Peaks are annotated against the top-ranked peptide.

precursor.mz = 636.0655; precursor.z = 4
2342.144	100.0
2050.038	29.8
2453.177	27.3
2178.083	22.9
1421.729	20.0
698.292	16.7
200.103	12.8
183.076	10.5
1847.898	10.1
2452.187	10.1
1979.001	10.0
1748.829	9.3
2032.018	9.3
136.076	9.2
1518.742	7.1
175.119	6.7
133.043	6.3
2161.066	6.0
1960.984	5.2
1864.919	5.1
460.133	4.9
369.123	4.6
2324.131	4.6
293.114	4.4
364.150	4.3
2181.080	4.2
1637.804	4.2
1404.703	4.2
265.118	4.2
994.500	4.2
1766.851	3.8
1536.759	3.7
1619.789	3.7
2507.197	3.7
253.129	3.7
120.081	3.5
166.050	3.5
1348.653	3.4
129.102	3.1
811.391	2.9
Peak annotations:
175.119 y1 +R
994.500 y7
1421.729 y10 +RRD
1536.759 y11 +N(deam)
1637.804 y12 +T
1766.851 y13 +E
1979.001 y15 +LV
2050.038 y16 +A
2342.144 y18 +YE
200.103 b2 +AQ
1404.703 y10-NH3
1518.742 y11-H2O
1619.789 y12-H2O
1748.829 y13-H2O
1847.898 y14-H2O
1960.984 y15-H2O
2032.018 y16-H2O
2161.066 y17-H2O
2324.131 y18-H2O
2452.187 y19-H2O
2453.177 y19-NH3
183.076 b2-NH3
265.118 int. YE-CO
293.114 int. YE
364.150 int. YEA
136.076 Imm-Y
Rank 1: AQYEALVETN(deam)RRDVEEWYIR
Assignment confidence: 40%
Alternative assignments: AQYEALVETNRRDVEEWYIR with an M+1 precursor 25%
The 1 Da shift has two readings: isotope or deamidation.
Neutral mass: 2540.233 Da

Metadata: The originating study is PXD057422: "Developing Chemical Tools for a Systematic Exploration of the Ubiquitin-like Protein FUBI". Origin (species): Homo sapiens. Conditions of this sample: strain: HEK293T; material: cell lysate pulldown; extract: neutravidin affinity pulldown. Protein cleavage by trypsin. The spectra were recorded on Orbitrap Exploris 480. The peak lists were processed by MaxQuant, which moves fragments of known charge to their 1+ m/z.